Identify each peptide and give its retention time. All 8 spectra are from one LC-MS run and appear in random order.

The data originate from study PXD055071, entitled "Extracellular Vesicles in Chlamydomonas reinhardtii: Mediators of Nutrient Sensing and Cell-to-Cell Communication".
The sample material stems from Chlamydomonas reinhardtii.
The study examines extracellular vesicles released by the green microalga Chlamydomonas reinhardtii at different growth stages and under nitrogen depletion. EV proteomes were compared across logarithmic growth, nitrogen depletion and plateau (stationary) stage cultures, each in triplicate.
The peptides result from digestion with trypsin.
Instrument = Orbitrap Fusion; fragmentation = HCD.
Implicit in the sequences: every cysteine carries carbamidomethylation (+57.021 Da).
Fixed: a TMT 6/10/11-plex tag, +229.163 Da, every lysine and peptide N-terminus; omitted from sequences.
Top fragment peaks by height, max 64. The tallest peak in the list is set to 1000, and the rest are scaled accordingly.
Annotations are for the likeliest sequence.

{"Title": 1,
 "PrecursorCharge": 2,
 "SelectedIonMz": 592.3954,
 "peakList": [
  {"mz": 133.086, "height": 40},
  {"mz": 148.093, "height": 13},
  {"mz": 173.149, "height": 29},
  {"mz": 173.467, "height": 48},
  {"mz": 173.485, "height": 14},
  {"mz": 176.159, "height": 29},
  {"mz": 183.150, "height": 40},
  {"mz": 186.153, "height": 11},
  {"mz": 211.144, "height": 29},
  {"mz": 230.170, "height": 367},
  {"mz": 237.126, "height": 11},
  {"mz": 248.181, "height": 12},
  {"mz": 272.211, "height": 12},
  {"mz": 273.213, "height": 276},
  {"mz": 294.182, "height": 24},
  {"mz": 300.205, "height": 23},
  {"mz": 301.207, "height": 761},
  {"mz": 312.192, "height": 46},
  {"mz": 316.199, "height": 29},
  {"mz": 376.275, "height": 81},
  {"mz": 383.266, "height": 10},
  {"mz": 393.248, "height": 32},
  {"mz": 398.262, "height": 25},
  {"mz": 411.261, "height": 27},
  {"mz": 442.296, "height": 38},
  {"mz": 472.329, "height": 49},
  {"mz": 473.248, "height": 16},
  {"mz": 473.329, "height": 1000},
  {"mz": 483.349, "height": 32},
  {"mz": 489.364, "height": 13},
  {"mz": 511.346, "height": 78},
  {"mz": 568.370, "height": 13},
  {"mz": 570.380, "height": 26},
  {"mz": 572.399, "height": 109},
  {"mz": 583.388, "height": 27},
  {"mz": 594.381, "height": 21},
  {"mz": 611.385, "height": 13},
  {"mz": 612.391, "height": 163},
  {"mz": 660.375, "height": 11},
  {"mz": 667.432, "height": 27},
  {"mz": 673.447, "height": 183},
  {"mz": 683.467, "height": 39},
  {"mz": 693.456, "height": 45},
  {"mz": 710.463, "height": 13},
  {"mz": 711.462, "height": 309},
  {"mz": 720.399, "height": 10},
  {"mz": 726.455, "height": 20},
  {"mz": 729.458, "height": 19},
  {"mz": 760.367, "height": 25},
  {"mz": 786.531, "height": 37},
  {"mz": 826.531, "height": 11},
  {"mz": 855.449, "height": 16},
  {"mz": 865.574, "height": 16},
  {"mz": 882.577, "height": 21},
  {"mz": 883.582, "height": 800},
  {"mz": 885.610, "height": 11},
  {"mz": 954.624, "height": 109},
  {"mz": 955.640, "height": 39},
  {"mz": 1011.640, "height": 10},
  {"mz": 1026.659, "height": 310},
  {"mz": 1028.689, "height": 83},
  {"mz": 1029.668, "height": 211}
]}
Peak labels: y2 at 473.329, y6 at 883.582, b1 at 301.207, whole tag at 230.170, b5 at 711.462, a1 at 273.213, y4 at 673.447, b4 at 612.391, y3 at 572.399, y1 at 376.275, b3 at 511.346, internal PIT at 312.192, b5-H2O at 693.456, internal PI-CO at 183.150, a5 at 683.467, y6++ at 442.296, y5 at 786.531, a3 at 483.349, internal PI at 211.144, prec-H2O++ at 583.388, internal PITV at 411.261, b2 at 398.262, internal PIT-H2O at 294.182, b4-H2O at 594.381, y6-H2O at 865.574
First choice: APITVPK
Confidence: confident, 99%
tR = 19.9 min

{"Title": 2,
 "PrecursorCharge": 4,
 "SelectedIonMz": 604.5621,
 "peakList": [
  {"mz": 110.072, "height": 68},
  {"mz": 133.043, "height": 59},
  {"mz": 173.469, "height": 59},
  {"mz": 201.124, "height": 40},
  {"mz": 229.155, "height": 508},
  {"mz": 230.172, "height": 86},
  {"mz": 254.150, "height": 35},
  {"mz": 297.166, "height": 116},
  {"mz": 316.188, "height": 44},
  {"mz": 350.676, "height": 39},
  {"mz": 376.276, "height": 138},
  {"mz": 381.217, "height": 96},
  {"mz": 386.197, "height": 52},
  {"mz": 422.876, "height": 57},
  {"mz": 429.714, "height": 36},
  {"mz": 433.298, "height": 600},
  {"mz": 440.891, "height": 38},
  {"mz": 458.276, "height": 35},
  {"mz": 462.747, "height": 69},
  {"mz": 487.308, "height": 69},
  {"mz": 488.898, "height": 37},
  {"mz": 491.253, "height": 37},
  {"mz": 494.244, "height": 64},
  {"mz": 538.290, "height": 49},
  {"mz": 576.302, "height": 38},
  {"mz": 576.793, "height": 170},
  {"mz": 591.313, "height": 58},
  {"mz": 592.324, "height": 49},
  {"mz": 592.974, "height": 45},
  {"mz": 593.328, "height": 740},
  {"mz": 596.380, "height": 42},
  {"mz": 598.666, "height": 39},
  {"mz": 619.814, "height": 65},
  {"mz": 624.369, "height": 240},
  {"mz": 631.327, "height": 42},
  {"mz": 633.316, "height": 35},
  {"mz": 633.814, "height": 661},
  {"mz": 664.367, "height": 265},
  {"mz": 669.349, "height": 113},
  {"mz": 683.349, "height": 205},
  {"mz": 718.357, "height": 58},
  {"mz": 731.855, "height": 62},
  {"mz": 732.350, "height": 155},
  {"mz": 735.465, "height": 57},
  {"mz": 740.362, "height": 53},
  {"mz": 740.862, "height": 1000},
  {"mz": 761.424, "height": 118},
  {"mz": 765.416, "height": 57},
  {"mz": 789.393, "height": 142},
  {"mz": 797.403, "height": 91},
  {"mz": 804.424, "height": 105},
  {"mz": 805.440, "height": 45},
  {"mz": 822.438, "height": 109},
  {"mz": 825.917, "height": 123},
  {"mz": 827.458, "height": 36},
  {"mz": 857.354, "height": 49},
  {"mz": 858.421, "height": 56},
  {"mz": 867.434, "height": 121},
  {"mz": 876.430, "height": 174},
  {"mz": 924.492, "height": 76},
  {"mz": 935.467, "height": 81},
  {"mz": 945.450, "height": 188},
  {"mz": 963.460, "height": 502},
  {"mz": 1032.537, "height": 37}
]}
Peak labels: b12++ at 740.862, y3 at 593.328, b10++ at 633.814, y2 at 433.298, y4 at 664.367, b4 at 624.369, b11++ at 683.349, b15++ at 876.430, b9++ at 576.793, b12-NH3++ at 732.350, y1 at 376.276, b14++ at 825.917, b15-H2O++ at 867.434, b5 at 761.424, y3++ at 297.166, y6 at 822.438, y6-H2O at 804.424, b5++ at 381.217, b13++ at 797.403, whole tag at 230.172, b6 at 924.492, b3 at 487.308, b6++ at 462.747, immonium H at 110.072, b12+++ at 494.244, b12-H2O++ at 731.855, immonium C(cam) at 133.043, b10+++ at 422.876, y5 at 765.416, y3-NH3 at 576.302, y8-H2O at 1032.537
First choice: TGVHHYGGNNVDLGTACGK
Confidence: confident, 99%
tR = 11.8 min

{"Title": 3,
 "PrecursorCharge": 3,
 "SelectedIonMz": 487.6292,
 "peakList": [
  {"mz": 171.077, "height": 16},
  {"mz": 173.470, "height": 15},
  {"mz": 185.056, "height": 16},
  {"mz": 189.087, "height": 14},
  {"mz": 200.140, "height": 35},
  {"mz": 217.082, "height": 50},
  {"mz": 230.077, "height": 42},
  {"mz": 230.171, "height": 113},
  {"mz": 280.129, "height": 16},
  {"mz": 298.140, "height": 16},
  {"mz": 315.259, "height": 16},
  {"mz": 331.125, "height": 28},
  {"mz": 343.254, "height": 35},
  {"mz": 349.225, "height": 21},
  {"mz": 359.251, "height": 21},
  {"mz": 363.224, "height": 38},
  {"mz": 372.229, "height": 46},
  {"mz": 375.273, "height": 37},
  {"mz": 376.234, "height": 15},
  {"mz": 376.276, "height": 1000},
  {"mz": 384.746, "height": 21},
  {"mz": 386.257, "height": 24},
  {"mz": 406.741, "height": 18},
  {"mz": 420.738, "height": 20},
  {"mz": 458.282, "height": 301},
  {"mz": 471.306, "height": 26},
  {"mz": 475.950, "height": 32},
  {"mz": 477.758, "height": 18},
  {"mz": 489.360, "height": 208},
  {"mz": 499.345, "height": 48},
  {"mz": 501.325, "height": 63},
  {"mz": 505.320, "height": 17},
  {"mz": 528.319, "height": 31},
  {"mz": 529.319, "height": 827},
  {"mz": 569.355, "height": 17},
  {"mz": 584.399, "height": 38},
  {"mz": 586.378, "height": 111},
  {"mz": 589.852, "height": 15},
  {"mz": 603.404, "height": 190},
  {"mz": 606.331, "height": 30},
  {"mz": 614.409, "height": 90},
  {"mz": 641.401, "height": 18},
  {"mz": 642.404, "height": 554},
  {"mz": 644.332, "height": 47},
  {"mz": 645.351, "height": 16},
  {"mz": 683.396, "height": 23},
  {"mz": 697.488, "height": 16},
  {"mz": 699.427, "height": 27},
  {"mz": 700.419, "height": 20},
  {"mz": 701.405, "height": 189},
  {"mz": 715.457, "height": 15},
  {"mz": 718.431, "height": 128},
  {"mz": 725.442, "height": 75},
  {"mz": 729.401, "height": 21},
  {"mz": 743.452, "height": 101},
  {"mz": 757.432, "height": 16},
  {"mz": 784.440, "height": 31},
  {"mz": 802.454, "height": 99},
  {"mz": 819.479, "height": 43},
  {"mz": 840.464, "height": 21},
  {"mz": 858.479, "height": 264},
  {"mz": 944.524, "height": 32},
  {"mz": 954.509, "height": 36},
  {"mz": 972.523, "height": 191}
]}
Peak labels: y1 at 376.276, b3 at 529.319, b4 at 642.404, b2 at 458.282, b6 at 858.479, y2 at 489.360, b7 at 972.523, y3 at 603.404, y4-NH3 at 701.405, y4 at 718.431, whole tag at 230.171, y3-NH3 at 586.378, b5 at 743.452, y5-NH3 at 802.454, a4 at 614.409, b5-H2O at 725.442, a3 at 501.325, internal TD at 217.082, y5 at 819.479, internal DN at 230.077, b7-H2O at 954.509, b1 at 343.254, a7 at 944.524, internal TDN at 331.125, y1-NH3 at 359.251, b6-H2O at 840.464, y4-H2O at 700.419, a1 at 315.259, a5 at 715.457, internal TD-CO at 189.087
First choice: LDALTDNIK
Confidence: confident, 99%
tR = 26.3 min

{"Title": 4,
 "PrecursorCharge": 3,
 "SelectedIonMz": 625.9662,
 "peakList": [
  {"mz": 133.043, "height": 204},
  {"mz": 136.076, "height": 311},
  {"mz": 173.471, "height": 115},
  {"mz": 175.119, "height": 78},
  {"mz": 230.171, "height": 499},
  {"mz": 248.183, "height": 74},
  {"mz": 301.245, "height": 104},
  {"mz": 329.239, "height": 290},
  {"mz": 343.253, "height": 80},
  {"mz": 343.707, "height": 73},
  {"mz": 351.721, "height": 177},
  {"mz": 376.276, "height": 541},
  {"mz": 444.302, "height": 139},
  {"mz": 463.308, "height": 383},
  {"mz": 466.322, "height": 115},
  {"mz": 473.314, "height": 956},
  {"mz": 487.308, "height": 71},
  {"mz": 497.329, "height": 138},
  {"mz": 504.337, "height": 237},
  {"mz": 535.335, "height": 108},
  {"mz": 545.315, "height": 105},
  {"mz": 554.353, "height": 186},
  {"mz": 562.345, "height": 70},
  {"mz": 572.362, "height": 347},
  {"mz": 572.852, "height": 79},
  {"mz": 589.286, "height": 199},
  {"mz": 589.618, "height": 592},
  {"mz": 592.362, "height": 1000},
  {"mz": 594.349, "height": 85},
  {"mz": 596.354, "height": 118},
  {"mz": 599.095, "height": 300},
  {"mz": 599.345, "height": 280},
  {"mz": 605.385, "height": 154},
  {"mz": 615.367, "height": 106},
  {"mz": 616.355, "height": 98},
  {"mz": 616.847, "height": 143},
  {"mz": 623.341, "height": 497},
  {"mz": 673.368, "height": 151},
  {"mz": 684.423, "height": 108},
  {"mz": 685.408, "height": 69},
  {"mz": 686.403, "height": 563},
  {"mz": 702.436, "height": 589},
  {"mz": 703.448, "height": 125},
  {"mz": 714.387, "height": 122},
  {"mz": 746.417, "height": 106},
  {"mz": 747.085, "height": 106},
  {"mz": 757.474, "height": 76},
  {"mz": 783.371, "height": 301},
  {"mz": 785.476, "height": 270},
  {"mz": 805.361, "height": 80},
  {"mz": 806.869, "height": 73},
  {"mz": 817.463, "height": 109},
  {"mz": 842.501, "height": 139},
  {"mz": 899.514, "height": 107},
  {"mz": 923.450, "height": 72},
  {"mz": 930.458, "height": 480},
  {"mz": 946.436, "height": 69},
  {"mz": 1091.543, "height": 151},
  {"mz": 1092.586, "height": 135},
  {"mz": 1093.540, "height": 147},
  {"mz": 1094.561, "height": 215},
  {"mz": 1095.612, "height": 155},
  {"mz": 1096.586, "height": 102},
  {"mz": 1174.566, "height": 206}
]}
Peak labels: y1 at 376.276, whole tag at 230.171, y3 at 623.341, b7 at 930.458, y2 at 463.308, immonium Y at 136.076, y4 at 783.371, b1 at 329.239, immonium C(cam) at 133.043, b4 at 554.353, b3 at 497.329, b5 at 714.387, a1 at 301.245, y5 at 946.436
First choice: VPAGCTDYCCSK
Confidence: confident, 99%
tR = 14.3 min

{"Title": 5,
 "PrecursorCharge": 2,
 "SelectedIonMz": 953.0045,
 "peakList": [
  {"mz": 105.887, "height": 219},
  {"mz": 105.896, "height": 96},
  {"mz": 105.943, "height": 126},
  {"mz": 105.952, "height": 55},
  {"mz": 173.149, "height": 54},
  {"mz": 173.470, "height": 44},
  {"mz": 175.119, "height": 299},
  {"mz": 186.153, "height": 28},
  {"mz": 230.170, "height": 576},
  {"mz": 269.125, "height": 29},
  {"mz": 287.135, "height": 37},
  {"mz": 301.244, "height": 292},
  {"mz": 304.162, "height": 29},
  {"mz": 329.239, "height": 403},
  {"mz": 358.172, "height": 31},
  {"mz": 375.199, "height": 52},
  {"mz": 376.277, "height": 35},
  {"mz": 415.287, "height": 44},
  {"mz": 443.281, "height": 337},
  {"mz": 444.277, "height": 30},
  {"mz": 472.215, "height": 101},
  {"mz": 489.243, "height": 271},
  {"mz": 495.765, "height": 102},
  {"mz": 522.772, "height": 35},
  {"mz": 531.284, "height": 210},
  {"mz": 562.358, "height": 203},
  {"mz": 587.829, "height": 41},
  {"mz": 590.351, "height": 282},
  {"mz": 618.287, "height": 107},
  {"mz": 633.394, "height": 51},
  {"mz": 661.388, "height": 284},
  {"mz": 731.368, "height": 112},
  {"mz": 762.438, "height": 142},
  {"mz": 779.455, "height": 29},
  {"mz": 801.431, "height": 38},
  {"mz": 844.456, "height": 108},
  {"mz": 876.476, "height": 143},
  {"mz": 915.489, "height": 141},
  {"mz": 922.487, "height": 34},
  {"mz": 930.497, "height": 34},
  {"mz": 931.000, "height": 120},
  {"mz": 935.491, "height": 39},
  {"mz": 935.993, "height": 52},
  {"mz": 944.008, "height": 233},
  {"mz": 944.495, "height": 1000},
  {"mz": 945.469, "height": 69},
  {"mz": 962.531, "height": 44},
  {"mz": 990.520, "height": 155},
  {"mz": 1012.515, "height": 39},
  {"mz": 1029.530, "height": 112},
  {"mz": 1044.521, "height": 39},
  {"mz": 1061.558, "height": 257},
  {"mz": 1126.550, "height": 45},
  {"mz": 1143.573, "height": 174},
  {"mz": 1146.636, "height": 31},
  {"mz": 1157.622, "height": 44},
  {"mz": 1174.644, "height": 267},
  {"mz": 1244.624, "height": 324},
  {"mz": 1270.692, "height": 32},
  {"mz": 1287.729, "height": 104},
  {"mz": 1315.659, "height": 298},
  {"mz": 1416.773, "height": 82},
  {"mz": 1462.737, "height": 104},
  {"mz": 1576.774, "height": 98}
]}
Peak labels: prec-NH3++ at 944.495, whole tag at 230.170, b1 at 329.239, b2 at 443.281, y11 at 1244.624, y1 at 175.119, y12 at 1315.659, a1 at 301.244, b4 at 661.388, b3 at 590.351, y4 at 489.243, b9 at 1174.644, b8 at 1061.558, prec-H2O++ at 944.008, a3 at 562.358, y10 at 1143.573, b7 at 990.520, b6 at 876.476, b5 at 762.438, y8 at 915.489, y6 at 731.368, y9 at 1029.530, y7 at 844.456, y5 at 618.287, y13 at 1462.737, b10 at 1287.729, y4-NH3 at 472.215, y14 at 1576.774, b11 at 1416.773, y3 at 375.199, a4 at 633.394, y10-NH3 at 1126.550, a2 at 415.287, a7 at 962.531, b9-NH3 at 1157.622, y9-NH3 at 1012.515, y2-NH3 at 287.135, b10-NH3 at 1270.692, y3-NH3 at 358.172, y2 at 304.162
First choice: VNFATNNALLENAER
Confidence: confident, 99%
tR = 25.8 min

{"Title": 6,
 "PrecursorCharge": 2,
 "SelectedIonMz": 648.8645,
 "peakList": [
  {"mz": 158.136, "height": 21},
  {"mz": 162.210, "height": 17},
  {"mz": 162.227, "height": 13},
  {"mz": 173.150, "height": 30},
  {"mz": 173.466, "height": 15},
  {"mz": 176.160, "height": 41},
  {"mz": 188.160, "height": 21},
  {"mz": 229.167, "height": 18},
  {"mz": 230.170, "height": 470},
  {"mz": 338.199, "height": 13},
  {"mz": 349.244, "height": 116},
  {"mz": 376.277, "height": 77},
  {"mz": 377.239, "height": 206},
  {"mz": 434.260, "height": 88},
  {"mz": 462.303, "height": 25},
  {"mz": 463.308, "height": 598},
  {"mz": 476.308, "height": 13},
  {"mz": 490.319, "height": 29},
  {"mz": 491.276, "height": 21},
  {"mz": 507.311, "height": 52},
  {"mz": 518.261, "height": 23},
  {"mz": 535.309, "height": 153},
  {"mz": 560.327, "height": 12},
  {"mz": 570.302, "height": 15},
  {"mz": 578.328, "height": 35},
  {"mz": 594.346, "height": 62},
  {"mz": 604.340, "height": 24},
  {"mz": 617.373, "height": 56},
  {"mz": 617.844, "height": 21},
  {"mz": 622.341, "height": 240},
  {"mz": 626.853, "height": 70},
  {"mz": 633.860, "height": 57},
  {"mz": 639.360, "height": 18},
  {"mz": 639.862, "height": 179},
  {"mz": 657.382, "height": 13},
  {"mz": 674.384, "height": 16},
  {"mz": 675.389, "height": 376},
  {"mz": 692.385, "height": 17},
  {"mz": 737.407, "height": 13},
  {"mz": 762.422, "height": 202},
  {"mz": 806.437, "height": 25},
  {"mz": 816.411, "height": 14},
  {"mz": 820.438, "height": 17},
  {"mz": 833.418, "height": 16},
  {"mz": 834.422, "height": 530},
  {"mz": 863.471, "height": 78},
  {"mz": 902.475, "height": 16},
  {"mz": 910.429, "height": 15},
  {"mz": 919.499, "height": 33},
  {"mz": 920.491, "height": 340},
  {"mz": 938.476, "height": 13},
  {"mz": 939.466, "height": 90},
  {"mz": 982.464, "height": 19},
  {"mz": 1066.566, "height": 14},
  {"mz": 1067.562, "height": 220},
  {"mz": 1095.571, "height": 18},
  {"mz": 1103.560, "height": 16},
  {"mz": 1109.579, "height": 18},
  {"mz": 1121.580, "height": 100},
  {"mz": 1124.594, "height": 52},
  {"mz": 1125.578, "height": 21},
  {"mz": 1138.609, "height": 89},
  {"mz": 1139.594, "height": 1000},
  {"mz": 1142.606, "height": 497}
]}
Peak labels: y2 at 463.308, b6 at 834.422, whole tag at 230.170, y4 at 675.389, y7 at 920.491, b4 at 622.341, b1 at 377.239, y5 at 762.422, prec-H2O++ at 639.862, b3 at 535.309, a1 at 349.244, b2 at 434.260, y6 at 863.471, y1 at 376.277, a4 at 594.346, a3 at 507.311, y7-H2O at 902.475, b6-H2O at 816.411, y4++ at 338.199, y4-H2O at 657.382, y3-H2O at 560.327
First choice: FGTSPDSK
Confidence: confident, 99%
tR = 13.3 min

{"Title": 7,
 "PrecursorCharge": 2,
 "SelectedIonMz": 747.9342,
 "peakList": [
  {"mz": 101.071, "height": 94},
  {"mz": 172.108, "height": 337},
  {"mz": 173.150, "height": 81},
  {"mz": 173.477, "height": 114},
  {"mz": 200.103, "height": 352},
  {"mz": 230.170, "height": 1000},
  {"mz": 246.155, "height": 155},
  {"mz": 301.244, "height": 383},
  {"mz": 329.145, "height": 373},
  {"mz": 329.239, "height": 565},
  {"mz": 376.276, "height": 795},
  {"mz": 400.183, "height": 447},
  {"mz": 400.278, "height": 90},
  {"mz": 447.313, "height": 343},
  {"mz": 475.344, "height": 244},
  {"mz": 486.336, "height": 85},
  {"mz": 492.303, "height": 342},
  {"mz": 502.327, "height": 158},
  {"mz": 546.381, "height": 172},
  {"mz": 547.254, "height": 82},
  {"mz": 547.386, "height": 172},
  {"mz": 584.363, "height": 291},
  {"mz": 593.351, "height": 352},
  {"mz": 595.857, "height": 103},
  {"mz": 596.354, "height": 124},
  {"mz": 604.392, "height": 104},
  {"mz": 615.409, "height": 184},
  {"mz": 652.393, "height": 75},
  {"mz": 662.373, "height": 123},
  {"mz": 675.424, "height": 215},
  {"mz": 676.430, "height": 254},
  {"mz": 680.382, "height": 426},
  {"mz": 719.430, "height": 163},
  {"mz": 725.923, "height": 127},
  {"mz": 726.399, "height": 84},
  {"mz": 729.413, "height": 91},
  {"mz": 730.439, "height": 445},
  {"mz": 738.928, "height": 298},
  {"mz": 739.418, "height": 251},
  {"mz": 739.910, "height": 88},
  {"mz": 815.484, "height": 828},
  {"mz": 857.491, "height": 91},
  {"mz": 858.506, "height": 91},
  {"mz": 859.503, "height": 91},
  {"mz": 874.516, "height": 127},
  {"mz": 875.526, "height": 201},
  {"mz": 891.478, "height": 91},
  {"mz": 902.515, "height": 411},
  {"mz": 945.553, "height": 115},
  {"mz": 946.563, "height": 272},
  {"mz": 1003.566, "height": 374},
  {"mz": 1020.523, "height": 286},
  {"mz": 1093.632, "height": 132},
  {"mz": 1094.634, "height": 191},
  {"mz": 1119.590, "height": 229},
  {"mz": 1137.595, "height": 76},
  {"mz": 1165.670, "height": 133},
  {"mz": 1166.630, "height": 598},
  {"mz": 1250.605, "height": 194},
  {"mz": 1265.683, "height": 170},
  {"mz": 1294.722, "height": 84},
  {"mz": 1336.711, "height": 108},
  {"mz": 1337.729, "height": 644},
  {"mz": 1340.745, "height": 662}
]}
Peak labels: whole tag at 230.170, y5 at 815.484, y1 at 376.276, y8 at 1166.630, b1 at 329.239, internal TSPN at 400.183, b4 at 680.382, y6 at 902.515, a1 at 301.244, y7 at 1003.566, b3 at 593.351, b2 at 492.303, prec-H2O++ at 738.928, b7 at 1020.523, prec-NH3++ at 739.418, y2 at 475.344, b8 at 1119.590, b4-H2O at 662.373, y3 at 604.392, b6 at 891.478
First choice: VYTSPNEVK
Confidence: confident, 99%
tR = 15.4 min

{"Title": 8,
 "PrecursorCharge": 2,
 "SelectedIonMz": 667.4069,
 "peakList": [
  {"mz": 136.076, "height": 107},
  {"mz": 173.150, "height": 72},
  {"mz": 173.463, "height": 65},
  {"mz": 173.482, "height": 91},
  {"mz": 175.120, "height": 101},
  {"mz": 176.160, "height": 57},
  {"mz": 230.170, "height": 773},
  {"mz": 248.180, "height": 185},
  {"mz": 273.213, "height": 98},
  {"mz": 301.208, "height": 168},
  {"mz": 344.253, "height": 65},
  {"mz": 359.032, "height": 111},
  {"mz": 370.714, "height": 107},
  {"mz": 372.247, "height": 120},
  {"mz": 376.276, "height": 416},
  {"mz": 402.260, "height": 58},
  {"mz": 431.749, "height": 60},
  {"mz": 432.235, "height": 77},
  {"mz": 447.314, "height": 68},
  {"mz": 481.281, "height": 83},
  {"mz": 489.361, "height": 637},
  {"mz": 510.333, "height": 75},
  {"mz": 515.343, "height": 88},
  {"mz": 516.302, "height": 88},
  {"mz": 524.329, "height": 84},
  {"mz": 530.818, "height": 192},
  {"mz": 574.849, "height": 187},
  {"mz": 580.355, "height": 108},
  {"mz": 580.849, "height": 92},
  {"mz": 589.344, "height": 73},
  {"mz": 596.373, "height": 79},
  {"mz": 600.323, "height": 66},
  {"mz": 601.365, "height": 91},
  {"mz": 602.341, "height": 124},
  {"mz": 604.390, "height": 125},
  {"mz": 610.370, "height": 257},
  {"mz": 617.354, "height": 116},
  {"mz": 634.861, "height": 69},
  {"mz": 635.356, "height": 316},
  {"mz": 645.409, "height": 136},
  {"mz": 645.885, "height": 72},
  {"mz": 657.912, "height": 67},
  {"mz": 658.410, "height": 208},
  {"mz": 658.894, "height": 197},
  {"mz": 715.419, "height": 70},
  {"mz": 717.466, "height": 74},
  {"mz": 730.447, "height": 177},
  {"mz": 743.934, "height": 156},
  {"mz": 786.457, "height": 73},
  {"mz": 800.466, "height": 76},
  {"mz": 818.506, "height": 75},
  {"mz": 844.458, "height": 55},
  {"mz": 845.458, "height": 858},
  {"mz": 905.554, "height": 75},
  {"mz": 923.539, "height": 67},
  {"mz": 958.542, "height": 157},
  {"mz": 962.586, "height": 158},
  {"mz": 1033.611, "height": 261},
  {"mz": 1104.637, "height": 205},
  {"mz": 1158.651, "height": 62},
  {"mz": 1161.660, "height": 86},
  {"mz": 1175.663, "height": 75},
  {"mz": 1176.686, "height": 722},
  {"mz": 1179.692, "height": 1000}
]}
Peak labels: b7 at 845.458, whole tag at 230.170, y2 at 489.361, y1 at 376.276, y8 at 1033.611, prec-H2O++ at 658.410, prec-NH3++ at 658.894, b1 at 301.208, y7 at 962.586, b8 at 958.542, y3 at 604.390, b2 at 372.247, b5 at 617.354, a1 at 273.213, b4 at 516.302, y6 at 905.554, y4 at 717.466, a2 at 344.253
First choice: AAGSTIDIK
Confidence: confident, 99%
tR = 17.2 min